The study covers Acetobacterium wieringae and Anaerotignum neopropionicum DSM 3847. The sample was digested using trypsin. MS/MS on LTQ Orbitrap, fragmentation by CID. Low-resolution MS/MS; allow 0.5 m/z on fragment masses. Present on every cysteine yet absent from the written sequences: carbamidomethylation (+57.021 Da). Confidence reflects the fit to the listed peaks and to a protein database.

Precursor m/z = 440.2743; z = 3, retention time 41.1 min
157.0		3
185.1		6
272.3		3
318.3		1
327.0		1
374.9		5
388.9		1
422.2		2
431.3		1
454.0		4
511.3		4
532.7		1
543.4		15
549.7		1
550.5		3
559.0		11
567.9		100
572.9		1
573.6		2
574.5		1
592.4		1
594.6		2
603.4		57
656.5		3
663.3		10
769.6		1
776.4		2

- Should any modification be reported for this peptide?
  None.

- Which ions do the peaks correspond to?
  543.4 y5, 272.3 y5++, 656.5 y6 +L, 769.6 y7 +L, 454.0 y8++ +H, 511.3 y9++ +D, 567.9 y10++ +I, 603.4 y11++ +A, 185.1 b2 +IA, 550.5 b5 +IDH, 663.3 b6 +L, 559.0 y10-H2O++, 157.0 a2

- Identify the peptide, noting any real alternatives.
  IAIDHLLPSVLK 0.99

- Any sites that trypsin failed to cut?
  No.

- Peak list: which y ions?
  y5, y6, y7, y8, y9, y10 and y11.

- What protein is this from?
  Lon protease (lon1_1, A0A1F2PH50, Acetobacterium wieringae), residues 499 to 510 (other genes whose proteins hold it: 1).